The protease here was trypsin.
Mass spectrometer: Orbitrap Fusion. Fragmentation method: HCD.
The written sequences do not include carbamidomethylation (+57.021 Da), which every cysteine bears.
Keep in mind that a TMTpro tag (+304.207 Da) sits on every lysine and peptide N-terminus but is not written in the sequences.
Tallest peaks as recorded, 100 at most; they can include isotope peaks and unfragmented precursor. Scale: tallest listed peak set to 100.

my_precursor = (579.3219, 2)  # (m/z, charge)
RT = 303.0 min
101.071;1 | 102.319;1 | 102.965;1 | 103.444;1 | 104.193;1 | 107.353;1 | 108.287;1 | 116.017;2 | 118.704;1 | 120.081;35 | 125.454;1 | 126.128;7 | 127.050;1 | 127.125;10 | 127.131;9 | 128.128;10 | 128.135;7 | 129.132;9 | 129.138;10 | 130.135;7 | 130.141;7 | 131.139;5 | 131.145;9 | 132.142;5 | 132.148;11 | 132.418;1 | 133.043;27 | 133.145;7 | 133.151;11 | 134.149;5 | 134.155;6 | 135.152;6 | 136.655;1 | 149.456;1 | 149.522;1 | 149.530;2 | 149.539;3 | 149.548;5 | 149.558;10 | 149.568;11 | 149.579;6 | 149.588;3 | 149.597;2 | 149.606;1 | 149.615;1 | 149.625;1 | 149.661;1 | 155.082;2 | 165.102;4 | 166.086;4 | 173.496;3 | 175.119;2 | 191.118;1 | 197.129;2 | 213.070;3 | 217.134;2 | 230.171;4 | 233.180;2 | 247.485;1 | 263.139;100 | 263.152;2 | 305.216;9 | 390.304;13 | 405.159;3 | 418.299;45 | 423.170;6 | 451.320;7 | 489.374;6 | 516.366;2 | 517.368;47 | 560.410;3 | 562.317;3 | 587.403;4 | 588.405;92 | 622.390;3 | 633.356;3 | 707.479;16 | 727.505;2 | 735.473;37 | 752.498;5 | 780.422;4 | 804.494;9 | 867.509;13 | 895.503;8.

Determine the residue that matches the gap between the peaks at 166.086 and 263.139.
They sit 97.053 apart, and that matches proline (P) (residue mass 97.053).

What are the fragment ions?
166.086 is y1; 263.139 is y2; 423.170 is y3; 418.299 is b1; 517.368 is b2; 588.405 is b3; 735.473 is b4; 895.503 is b5; 405.159 is y3-H2O; 390.304 is a1; 489.374 is a2; 560.410 is a3; 707.479 is a4; 867.509 is a5; 120.081 is imm F; 133.043 is imm C(cam); 305.216 is tag ion; 126.128 is tag reporter; 127.125 is tag reporter; 127.131 is tag reporter; 128.128 is tag reporter; 128.135 is tag reporter; 129.132 is tag reporter; 129.138 is tag reporter; 130.135 is tag reporter; 130.141 is tag reporter; 131.139 is tag reporter; 131.145 is tag reporter; 132.142 is tag reporter; 132.148 is tag reporter; 133.145 is tag reporter; 133.151 is tag reporter; 134.149 is tag reporter; 134.155 is tag reporter; 135.152 is tag reporter

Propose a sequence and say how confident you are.
- LVAFCPF (confidence 98%)

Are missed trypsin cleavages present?
Zero missed sites.

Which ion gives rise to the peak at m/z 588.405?
The m/z 588.405 peak is b3, meaning the first 3 residues (LVA), charge 1+.

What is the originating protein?
Nucleolar protein 56 (Nop56, Q9D6Z1), residues 48 to 54.